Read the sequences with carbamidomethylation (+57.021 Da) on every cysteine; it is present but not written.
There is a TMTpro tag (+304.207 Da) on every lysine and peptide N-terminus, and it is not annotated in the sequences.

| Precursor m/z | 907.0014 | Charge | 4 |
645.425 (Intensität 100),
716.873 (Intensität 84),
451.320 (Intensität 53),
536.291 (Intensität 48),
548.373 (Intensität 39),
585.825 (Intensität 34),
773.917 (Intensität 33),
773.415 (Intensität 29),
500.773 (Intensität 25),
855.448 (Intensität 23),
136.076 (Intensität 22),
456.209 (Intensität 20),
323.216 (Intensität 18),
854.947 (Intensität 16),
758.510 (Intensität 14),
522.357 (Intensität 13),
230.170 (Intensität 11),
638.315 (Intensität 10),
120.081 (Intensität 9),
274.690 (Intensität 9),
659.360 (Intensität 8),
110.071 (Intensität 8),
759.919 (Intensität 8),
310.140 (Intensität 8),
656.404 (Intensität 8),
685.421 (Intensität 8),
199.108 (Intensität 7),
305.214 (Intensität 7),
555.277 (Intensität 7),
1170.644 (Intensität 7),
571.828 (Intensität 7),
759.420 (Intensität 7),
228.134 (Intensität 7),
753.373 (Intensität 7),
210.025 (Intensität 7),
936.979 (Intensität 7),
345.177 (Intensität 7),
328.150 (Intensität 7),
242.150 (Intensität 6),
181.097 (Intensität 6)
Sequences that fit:
- TIHSEQAVFDIYYPTEQVTIQVLPPK, probability 90%
Modifications: only the fixed ones
Calculated mass: 3623.9736 Da
Precursor mass error: +0.8 ppm
Bond coverage: 12 of 25
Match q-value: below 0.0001
Protein's organism: Homo sapiens
Marked peaks:
451.320: y(1)
548.373: y(2)
274.690: y(2)++
645.425: y(3)
323.216: y(3)++
758.510: y(4)
656.404: b(3)
500.773: b(6)++
536.291: b(7)++
1170.644: b(8)
585.825: b(8)++
659.360: b(9)++
716.873: b(10)++
773.415: b(11)++
854.947: b(12)++
181.097: internal PT-H2O
199.108: internal PT
228.134: internal QV
242.150: internal IQ
310.140: internal PTE-H2O
328.150: internal PTE
456.209: internal PTEQ
555.277: internal PTEQV
110.071: imm(H)
120.081: imm(F)
136.076: imm(Y)
305.214: intact tag
773.917: b(11)++ 13C
855.448: b(12)++ 13C

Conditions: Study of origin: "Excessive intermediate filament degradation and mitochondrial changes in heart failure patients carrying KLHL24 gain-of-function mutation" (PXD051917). Organism(s): Homo sapiens. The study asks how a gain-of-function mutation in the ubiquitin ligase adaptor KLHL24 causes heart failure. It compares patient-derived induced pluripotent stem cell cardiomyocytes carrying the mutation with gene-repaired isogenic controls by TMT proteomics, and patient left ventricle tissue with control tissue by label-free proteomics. For digestion, trypsin was used. MS2 spectra: HCD, acquired on Orbitrap Exploris 480.